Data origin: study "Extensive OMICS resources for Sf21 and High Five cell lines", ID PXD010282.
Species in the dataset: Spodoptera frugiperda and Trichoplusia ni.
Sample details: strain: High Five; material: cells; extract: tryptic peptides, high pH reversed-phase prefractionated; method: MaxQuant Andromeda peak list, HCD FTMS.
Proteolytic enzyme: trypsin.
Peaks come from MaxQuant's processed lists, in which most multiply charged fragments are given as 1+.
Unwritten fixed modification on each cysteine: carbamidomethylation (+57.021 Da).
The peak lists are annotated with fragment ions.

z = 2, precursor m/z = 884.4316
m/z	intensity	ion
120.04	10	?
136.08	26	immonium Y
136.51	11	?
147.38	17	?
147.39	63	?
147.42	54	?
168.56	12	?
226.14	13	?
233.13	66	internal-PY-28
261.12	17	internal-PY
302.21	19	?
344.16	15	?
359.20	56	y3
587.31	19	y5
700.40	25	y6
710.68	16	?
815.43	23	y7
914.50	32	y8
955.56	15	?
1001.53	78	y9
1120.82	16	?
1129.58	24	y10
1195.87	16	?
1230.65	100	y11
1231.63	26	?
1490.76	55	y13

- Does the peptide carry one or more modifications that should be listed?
  No reportable modification.

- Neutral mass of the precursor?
  (m/z − 1.00728) × 2 = 1766.849 Da.

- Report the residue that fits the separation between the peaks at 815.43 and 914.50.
  The two peaks differ by 99.07; this matches valine (V), residue mass 99.07.

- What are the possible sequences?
  YNPYTQSVDILDSPR
Posterior probability: 0.99
Could also be: n/a

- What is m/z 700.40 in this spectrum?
  The annotation at m/z 700.40 is y6, which stands for the last 6 residues (ILDSPR), charge 1+.

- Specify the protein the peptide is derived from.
  phenylalanine 4-monooxygenase (LOC118268821, A0A9R0D434, Spodoptera frugiperda), residues 420 to 434; number of other genes with the same peptide: 2.